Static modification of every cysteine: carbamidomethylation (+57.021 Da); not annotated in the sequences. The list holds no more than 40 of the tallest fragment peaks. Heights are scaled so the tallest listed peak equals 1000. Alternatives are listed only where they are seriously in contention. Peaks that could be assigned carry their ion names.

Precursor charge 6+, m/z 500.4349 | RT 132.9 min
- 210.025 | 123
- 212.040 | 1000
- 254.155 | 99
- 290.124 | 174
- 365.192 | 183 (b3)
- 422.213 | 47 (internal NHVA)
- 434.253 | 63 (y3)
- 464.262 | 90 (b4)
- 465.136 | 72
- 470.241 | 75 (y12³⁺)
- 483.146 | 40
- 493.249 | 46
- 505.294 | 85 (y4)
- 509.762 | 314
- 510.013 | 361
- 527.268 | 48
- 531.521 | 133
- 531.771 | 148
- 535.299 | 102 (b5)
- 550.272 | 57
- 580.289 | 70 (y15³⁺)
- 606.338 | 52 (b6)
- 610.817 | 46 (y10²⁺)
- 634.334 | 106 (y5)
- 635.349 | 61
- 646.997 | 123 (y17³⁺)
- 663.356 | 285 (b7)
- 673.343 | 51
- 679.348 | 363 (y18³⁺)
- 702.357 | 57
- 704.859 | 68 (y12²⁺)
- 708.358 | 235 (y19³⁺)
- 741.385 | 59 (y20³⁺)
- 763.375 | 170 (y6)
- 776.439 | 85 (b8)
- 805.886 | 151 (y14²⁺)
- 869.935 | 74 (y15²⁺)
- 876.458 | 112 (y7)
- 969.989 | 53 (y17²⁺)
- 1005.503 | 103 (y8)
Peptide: LNHVAAGLVSPSLKSDTSSKEIEEAMKR (confidence 99%)
Modifications: none; Chemical formula: C127H217N37O44S; Cleavages seen: 19 of 27; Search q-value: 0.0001; Measured neutral mass: 2996.566 Da; Stretches of unproven order: L1-H3, S12-L13, S15-D16, T17-S18, S19-K20, M26-R28

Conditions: Organisms in this study: Homo sapiens and Mus musculus. The proteins were cleaved with trypsin. The experiment used Q Exactive as its mass spectrometer.